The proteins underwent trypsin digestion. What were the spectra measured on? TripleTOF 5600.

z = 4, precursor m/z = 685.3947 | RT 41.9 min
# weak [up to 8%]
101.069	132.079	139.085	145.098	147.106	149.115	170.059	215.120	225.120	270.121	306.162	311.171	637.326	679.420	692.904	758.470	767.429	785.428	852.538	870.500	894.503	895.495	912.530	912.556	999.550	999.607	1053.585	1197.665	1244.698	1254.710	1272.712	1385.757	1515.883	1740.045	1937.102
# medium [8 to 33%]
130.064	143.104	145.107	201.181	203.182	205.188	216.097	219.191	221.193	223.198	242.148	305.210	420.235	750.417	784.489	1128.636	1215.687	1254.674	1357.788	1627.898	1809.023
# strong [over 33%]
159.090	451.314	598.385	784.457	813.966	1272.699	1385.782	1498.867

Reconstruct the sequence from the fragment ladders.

Precursor m/z = 685.3947, charge = 4+, neutral mass = 2737.550 Da.

y series, C-terminal residue first, counted from water plus a proton (19.018):
y1 451.314: +432.296 = K(+304.21)
y2 598.385: +147.071 = F
y3 784.457: +186.072 = W
y4 912.530: +128.073 = Q
y5 999.550: +87.020 = S
From the last y ion up to MH+: 1739.01 = an open gap

b-ion series, N-terminus onward, starting at 1.007 (a proton):
b1 420.235: +419.228 = D with the terminal +304.21
b2 852.538: +432.303 = K(+304.21)
b3 999.607: +147.069 = F
b4 1128.636: +129.029 = E
b5 1215.687: +87.051 = S
b6 1272.699: +57.012 = G
b7 1385.782: +113.083 = L/I
b8 1498.867: +113.085 = L/I

Across the two ladders, b 1498.867 to the complement of y 999.550: 241.15 = possibly L/I + Q (order not shown)

These singly charged ions give only part of the sequence: (+304.21)-DK(+304.21)FESGLL[241.15]SQWFK(+304.21). Leu and Ile weigh the same, so both are written L.

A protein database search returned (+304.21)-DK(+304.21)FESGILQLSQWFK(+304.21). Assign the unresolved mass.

Gap 241.15 -> QL (241.143)
Peptide mass: 2737.557 Da (calculated).

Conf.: 99%
Annotation: 101.069 immonium Q, 159.090 immonium W, 216.097 internal SQ, 242.148 internal LQ, 305.210 tag ion, 420.235 b1, 451.314 y1, 598.385 y2, 767.429 y3-NH3, 784.457 y3, 813.966 b9++, 852.538 b2, 870.500 b10++, 895.495 y4-NH3, 912.530 y4, 999.550 y5, 999.607 b3, 1128.636 b4, 1197.665 b5-H2O, 1215.687 b5, 1244.698 a6, 1254.710 b6-H2O, 1272.699 b6, 1357.788 a7, 1385.782 b7, 1498.867 b8, 1740.045 b10, 1809.023 b11-H2O, 1937.102 b12-H2O